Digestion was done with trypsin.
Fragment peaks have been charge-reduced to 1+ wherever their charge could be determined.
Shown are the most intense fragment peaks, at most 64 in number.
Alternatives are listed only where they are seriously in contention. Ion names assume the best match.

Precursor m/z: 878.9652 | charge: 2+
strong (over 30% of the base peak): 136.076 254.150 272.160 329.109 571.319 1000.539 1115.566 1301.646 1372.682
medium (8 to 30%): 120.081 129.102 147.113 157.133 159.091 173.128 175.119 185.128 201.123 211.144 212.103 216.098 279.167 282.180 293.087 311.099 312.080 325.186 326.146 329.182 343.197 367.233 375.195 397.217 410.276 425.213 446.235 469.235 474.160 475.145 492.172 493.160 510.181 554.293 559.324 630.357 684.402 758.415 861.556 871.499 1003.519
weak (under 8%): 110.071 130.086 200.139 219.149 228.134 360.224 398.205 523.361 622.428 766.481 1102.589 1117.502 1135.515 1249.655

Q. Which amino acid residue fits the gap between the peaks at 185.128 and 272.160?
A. Between the peaks lies a gap of 87.032, matching serine (S), for which the residue mass is 87.032.

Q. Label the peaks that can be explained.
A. 175.119 y1, 375.195 y3, 446.235 y4, 559.324 y5, 630.357 y6, 758.415 y7, 871.499 y8, 1000.539 y9, 1115.566 y10, 1301.646 y11, 1372.682 y12, 185.128 b2, 272.160 b3, 254.150 b3-H2O, 367.233 b4-H2O, 157.133 a2, 173.128 int LS-CO, 201.123 int LS, 159.091 immonium W

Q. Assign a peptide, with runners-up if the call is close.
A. ALSLAWDELQALAAER (near certain)

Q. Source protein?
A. Spectrin alpha chain isoform X1 (LOC118262349, A0A9R0DVP7, Spodoptera frugiperda), residues 1820 to 1835.

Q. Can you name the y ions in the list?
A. y1, y3, y4, y5, y6, y7, y8, y9, y10, y11 and y12.